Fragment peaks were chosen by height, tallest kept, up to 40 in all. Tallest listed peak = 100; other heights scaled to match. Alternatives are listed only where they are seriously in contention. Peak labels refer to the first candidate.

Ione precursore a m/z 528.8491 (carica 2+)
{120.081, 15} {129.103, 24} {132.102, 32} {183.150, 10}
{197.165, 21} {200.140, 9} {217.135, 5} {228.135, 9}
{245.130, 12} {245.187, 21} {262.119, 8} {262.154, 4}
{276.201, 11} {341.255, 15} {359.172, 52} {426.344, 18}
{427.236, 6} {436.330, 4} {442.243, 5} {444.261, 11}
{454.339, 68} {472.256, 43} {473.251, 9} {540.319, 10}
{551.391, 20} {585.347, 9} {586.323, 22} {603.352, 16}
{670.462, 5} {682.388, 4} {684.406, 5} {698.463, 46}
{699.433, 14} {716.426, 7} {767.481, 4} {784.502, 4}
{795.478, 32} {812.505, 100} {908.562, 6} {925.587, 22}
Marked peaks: 132.102 y1 +I, 245.187 y2 +L, 603.352 y5 +PFN, 341.255 b3 +KIV, 454.339 b4 +L, 551.391 b5 +P, 276.201 b5²⁺, 698.463 b6 +F, 812.505 b7 +N, 925.587 b8 +L, 586.323 y5-NH3, 436.330 b4-H2O, 795.478 b7-NH3, 908.562 b8-NH3, 426.344 a4, 670.462 a6, 200.140 internal-NL-CO, 217.135 internal-PF-CO, 228.135 internal-NL, 245.130 internal-PF, 262.119 internal-FN, 359.172 internal-PFN, 472.256 internal-LPFN, 120.081 Imm-F
Ranked matches: {"KIVLPFNLI": "99%"}
Theoretical neutral mass: 1055.6743 Da; Precursor error: +8.8 ppm; Matched intensity: 80%; Cleavages seen: 6 of 8; Protein match: Conserved hypothetical archaeal protein (MMP0736, Q6LZ93); Species: Methanococcus maripaludis; Observed mass: 1055.684 Da; Residues the ladder does not order: K1-V3

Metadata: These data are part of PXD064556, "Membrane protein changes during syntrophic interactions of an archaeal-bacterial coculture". Species listed for the study: Nitratidesulfovibrio vulgaris str. Hildenborough and Methanococcus maripaludis S2. Peptides were produced with trypsin as the protease. The mass spectrometer used was Orbitrap Exploris 480, with HCD as the fragmentation method.